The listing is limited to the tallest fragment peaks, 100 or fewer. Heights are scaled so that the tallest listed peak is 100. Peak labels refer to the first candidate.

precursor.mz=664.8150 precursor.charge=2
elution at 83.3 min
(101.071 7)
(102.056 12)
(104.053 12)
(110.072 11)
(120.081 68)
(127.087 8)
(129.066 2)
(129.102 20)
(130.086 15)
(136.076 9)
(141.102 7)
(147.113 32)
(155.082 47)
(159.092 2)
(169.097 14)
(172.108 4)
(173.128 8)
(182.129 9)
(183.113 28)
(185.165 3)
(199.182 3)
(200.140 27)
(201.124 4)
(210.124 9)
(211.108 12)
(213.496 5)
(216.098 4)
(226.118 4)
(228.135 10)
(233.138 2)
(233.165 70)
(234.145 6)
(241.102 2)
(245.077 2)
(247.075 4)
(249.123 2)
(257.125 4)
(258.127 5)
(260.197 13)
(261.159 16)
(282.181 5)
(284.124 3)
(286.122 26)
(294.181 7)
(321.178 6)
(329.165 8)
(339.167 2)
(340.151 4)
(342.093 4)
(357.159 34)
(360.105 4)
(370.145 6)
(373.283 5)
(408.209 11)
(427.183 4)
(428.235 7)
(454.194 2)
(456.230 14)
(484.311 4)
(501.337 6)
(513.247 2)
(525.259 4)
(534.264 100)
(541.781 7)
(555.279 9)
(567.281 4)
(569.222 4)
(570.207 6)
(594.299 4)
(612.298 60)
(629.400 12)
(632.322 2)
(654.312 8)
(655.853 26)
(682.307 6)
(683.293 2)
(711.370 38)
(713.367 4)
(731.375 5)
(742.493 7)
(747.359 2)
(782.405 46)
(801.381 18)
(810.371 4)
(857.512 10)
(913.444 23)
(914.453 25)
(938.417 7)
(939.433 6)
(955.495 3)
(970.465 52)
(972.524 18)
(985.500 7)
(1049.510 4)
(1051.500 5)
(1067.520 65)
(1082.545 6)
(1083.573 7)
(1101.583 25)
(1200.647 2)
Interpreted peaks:
147.113  y1
294.181  y2
567.281  y5
654.312  y6
801.381  y7
914.453  y8
985.500  y9
1082.545  y10
541.781  y10(2+)
247.075  b2
129.102  y1-H2O
130.086  y1-NH3
104.053  M immonium
120.081  F immonium
Leading candidate: MDPAIFSTGDFK
Reliability: high, 99%
PTMs: none
Molecular formula: C60H89N13O19S
Precursor error: +2.7 ppm
Intensity explained: 18%
Bond coverage: 8 of 11
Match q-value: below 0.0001
Precursor neutral mass: 1327.615 Da
Order not shown by the fragments: M1-D2, T8-D10

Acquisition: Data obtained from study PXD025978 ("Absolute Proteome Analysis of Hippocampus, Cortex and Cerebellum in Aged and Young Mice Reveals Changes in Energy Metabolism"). Origin (species): Mus musculus. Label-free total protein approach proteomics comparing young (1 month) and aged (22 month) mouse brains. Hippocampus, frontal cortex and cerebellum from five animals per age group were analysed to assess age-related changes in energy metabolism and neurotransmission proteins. Sample conditions: strain: C57BL/10J; extract: SDS lysate, MED FASP LysC and trypsin digest. The digest was prepared with trypsin. Mass spectrometer Q Exactive HF, fragmentation HCD.